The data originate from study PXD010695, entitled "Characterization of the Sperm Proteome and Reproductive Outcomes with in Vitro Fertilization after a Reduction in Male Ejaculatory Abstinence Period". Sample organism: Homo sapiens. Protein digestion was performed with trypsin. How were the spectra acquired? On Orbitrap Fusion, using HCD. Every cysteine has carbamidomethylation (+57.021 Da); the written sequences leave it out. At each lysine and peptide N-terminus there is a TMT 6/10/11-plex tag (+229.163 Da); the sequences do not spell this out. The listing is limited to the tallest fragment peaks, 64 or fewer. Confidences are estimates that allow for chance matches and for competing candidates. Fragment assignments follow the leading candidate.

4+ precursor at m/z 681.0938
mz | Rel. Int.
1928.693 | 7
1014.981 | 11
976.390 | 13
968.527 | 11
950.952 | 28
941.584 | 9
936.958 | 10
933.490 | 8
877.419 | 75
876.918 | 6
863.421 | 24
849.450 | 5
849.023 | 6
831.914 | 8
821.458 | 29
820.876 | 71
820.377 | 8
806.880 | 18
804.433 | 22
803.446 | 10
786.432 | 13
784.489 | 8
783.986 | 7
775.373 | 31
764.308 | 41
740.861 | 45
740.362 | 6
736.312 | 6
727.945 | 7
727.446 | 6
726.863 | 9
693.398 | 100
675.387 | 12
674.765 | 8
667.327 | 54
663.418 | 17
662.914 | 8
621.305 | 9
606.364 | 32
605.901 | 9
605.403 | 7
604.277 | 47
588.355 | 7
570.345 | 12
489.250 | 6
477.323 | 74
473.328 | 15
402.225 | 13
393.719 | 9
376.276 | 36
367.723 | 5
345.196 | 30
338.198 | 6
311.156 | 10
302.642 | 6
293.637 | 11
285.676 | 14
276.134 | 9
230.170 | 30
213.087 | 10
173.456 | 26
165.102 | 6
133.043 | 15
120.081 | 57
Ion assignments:
| m/z | ion |
|---|---|
| 376.276 | y1 +K |
| 477.323 | y2 +T |
| 606.364 | y3 +E |
| 693.398 | y4 +S |
| 821.458 | y5 +Q |
| 968.527 | y6 +F |
| 345.196 | b1 +N(deam) |
| 489.250 | b3 +GS |
| 604.277 | b4 +D |
| 764.308 | b5 +C |
| 976.390 | b7 +PD |
| 667.327 | b8 2+ +K |
| 740.861 | b9 2+ +F |
| 820.876 | b10 2+ +C |
| 877.419 | b11 2+ +L |
| 950.952 | b12 2+ +F |
| 1014.981 | b13 2+ +Q |
| 588.355 | y3-H2O |
| 675.387 | y4-H2O |
| 338.198 | y4-H2O 2+ |
| 803.446 | y5-H2O |
| 804.433 | y5-NH3 |
| 736.312 | a5 |
| 213.087 | int. PD |
| 276.134 | int. FQ |
| 570.345 | int. PDK |
| 120.081 | immonium F |
| 133.043 | immonium C(cam) |
| 230.170 | intact tag |
Likeliest peptide: N(deam)GSDCPDKFCLFQSETK
Reliability: 99%
Modified residues: deamidation on N1 | Error: +2.4 ppm | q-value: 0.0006 | Stretches of unproven order: G2-S3, P6-D7